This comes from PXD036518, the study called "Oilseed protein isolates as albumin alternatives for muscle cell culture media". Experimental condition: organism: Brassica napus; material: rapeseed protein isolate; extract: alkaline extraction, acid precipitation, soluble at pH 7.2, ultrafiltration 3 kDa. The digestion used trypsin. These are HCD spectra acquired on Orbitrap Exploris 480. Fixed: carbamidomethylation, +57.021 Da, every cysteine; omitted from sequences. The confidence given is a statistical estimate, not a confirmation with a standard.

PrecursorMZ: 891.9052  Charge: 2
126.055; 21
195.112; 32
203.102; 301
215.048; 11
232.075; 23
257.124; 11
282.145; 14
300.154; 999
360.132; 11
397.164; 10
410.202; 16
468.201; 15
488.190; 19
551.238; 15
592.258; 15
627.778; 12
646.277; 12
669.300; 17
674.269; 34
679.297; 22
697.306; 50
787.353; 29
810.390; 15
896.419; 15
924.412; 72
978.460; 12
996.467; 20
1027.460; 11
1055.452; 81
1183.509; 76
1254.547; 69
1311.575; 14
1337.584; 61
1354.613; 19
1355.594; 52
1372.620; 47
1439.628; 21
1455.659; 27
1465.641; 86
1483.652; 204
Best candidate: ACQQWIHMQATQPPS
Confidence: confident
Modified residues: only the fixed ones
Molecular formula: C76H115N23O23S2
Precursor mass error: -1.1 ppm
Share of listed intensity explained: 90%
Bond coverage: 12 of 14
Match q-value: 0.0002
Specificity: one end was not made by the enzyme
Order taken from the database: A1-C2, P14-S15
Ion assignments: 195.112 [int(PP)], 203.102 [y2], 232.075 [b2], 257.124 [int(QQ)], 282.145 [y3-H2O], 300.154 [y3], 360.132 [b3], 397.164 [int(HMQ)], 410.202 [y4-H2O], 468.201 [int(HMQA)], 488.190 [b4], 592.258 [b9++], 627.778 [b10++], 646.277 [a5], 669.300 [b11-H2O++], 674.269 [b5], 787.353 [b6], 896.419 [a7], 924.412 [b7], 1027.460 [a8], 1055.452 [b8], 1183.509 [b9], 1254.547 [b10], 1337.584 [b11-H2O], 1355.594 [b11], 1455.659 [a12], 1465.641 [b12-H2O], 1483.652 [b12]